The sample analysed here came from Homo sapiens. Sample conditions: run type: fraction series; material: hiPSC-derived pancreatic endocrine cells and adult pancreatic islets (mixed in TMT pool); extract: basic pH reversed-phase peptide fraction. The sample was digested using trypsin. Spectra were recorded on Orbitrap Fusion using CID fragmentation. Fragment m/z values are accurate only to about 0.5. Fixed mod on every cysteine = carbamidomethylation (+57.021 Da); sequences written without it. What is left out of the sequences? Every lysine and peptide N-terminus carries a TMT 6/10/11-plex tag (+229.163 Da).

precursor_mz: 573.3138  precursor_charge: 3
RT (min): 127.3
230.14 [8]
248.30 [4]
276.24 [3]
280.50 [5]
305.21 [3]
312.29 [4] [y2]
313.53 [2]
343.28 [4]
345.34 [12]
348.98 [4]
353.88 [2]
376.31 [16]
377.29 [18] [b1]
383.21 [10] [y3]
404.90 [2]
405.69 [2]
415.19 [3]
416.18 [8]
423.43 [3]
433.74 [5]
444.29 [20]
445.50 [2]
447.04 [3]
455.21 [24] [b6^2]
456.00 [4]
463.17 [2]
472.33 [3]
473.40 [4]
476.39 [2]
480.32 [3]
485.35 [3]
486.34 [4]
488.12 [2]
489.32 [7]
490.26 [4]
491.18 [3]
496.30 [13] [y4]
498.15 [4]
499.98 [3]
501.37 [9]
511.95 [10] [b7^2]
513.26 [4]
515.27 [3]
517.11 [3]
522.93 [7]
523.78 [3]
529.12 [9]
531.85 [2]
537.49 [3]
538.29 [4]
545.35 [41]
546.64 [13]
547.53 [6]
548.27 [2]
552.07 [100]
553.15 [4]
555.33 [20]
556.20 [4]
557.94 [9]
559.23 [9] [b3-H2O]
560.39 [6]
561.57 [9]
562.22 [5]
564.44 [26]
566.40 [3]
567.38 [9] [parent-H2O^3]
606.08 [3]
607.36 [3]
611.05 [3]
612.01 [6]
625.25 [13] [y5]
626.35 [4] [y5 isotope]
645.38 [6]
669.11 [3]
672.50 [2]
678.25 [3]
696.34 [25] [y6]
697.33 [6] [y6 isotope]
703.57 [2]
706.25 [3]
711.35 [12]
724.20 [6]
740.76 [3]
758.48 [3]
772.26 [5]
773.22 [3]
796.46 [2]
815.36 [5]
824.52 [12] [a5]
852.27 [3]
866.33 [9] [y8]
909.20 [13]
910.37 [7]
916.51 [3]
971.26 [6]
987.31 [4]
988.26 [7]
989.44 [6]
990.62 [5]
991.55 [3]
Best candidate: M[Oxidation]LSFQGLAELAHR
Estimated confidence: 99%
Mods: oxidation on M1; Chemical formula: C73[13C]4H125N20[15N]O21S; Protein match: UDP-N-acetylglucosamine--peptide N-acetylglucosaminyltransferase 110 kDa subunit (OGT, O15294); Organism: Homo sapiens; Measured neutral mass: 1716.920 Da; Order not shown by the fragments: L2-Q5, H12-R13